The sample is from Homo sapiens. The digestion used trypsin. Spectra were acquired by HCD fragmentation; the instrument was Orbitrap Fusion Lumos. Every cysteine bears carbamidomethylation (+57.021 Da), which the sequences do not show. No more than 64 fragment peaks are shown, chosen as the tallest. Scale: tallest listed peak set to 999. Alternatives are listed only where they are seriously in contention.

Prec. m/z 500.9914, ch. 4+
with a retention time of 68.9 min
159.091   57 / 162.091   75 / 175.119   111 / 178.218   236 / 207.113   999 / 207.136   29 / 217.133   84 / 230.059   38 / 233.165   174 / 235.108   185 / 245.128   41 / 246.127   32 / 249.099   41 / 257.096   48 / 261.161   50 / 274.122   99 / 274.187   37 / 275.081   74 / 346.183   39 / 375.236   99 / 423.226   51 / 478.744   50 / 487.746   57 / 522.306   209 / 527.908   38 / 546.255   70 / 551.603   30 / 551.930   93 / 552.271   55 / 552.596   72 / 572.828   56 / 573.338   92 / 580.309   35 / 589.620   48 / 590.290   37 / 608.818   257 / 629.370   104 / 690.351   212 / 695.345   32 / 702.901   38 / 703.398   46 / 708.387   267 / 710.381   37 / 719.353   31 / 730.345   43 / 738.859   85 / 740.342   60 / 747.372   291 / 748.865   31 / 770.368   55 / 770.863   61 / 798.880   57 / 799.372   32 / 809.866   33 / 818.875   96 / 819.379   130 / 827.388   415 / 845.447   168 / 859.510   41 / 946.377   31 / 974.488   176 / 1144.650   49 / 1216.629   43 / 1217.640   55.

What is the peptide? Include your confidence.
SFICNYK(gg)EHWFTVR, probability 99%

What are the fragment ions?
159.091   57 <imm W> / 162.091   75 <unknown> / 175.119   111 <y1> / 178.218   236 <unknown> / 207.113   999 <a2> / 207.136   29 <unknown> / 217.133   84 <unknown> / 230.059   38 <unknown> / 233.165   174 <internal-FI-CO> / 235.108   185 <b2> / 245.128   41 <unknown> / 246.127   32 <internal-IC-CO> / 249.099   41 <unknown> / 257.096   48 <unknown> / 261.161   50 <internal-FI> / 274.122   99 <internal-IC> / 274.187   37 <y2> / 275.081   74 <internal-CN> / 346.183   39 <y5-NH3++> / 375.236   99 <y3> / 423.226   51 <y6++> / 478.744   50 <y7-H2O++> / 487.746   57 <y7++> / 522.306   209 <y4> / 527.908   38 <unknown> / 546.255   70 <unknown> / 551.603   30 <unknown> / 551.930   93 <y11+++> / 552.271   55 <unknown> / 552.596   72 <unknown> / 572.828   56 <unknown> / 573.338   92 <unknown> / 580.309   35 <unknown> / 589.620   48 <y12+++> / 590.290   37 <unknown> / 608.818   257 <y8++> / 629.370   104 <unknown> / 690.351   212 <y9++> / 695.345   32 <unknown> / 702.901   38 <unknown> / 703.398   46 <unknown> / 708.387   267 <y5> / 710.381   37 <unknown> / 719.353   31 <unknown> / 730.345   43 <unknown> / 738.859   85 <y10-NH3++> / 740.342   60 <unknown> / 747.372   291 <y10++> / 748.865   31 <unknown> / 770.368   55 <unknown> / 770.863   61 <unknown> / 798.880   57 <unknown> / 799.372   32 <unknown> / 809.866   33 <unknown> / 818.875   96 <y11-NH3++> / 819.379   130 <y11-NH3++ isotope> / 827.388   415 <y11++> / 845.447   168 <y6> / 859.510   41 <unknown> / 946.377   31 <unknown> / 974.488   176 <y7> / 1144.650   49 <unknown> / 1216.629   43 <y8> / 1217.640   55 <y8 isotope>.